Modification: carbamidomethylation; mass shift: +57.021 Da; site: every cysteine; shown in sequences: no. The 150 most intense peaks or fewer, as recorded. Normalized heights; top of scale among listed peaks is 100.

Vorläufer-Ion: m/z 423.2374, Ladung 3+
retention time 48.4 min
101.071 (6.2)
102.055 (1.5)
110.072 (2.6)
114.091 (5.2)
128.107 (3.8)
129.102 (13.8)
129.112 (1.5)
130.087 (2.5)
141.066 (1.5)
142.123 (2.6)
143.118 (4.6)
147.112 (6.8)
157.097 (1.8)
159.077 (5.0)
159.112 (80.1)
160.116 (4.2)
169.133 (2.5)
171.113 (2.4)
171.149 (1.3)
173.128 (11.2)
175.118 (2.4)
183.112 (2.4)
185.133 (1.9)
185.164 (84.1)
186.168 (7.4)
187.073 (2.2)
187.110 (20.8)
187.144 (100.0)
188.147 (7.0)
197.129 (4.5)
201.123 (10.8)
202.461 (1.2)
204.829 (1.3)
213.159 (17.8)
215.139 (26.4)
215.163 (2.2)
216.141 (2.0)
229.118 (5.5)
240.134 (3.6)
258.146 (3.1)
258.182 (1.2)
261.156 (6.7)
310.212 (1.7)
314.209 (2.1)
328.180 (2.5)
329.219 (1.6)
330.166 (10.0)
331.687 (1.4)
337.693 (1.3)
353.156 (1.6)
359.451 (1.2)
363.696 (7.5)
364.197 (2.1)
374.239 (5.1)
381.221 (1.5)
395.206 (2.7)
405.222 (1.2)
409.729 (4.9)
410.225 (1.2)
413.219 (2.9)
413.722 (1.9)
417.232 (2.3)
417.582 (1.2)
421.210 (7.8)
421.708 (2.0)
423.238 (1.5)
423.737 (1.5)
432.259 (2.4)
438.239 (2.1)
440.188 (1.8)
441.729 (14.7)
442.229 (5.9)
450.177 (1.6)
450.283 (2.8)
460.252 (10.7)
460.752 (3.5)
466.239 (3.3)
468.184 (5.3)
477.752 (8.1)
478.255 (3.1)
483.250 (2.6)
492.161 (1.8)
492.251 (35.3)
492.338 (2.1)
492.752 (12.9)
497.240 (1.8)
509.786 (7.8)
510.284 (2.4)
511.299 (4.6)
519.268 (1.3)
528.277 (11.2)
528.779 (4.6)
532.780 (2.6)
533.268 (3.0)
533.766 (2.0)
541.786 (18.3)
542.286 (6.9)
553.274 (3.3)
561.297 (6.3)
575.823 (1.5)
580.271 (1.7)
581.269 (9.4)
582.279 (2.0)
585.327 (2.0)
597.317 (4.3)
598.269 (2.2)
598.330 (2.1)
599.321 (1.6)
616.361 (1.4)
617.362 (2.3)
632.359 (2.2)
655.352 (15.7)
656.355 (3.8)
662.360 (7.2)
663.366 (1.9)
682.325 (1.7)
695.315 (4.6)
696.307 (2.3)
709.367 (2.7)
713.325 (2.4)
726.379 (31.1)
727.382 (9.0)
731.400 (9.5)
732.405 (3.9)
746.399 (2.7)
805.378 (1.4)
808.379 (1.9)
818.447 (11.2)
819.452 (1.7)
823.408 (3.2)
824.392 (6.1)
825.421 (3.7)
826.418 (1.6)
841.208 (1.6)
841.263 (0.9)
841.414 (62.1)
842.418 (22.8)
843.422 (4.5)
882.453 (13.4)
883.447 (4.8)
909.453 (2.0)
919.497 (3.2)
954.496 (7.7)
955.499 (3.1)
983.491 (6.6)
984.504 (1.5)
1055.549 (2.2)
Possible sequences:
- VITLDAGSHLNK	99%
Theoretical neutral mass: 1266.6932 Da
Share of listed intensity explained: 39%
Cleavages seen: 10 of 11
Interpreted peaks:
immonium H: 110.072
y1-H2O: 129.102
y1-NH3: 130.087
y1: 147.112
a2: 185.164
a2+i: 186.168
b2: 213.159
y2: 261.156
b3: 314.209
y6^2: 328.180
int. TLD: 330.166
int. AGSH: 353.156
y7^2: 363.696
y7^2+i: 364.197
y3: 374.239
int. GSHL: 395.206
parent-H2O^3: 417.232
y8^2: 421.210
y8^2+i: 421.708
parent^3: 423.238
y9^2: 477.752
y9^2+i: 478.255
y4: 511.299
y10-H2O^2: 519.268
y10^2: 528.277
y10^2+i: 528.779
b11^2: 561.297
y11-H2O^2: 575.823
y5: 598.330
y6: 655.352
y6+i: 656.355
y7-NH3: 709.367
y7: 726.379
y7+i: 727.382
y8-H2O: 823.408
y8-NH3: 824.392
y8: 841.414
y8+i: 842.418
y8+2i: 843.422
y9: 954.496
y9+i: 955.499
y10: 1055.549
Another precursor seems to contribute: SVVTGVEM(ox)FRK, charge 3, m/z 423.56; its peaks: y3 450.283, y4 597.317, y7 882.453, y8 983.491

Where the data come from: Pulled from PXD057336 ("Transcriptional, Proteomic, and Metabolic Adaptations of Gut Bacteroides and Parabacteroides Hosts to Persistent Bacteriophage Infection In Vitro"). enzyme=trypsin. Recorded with HCD fragmentation (instrument: Orbitrap Exploris 480).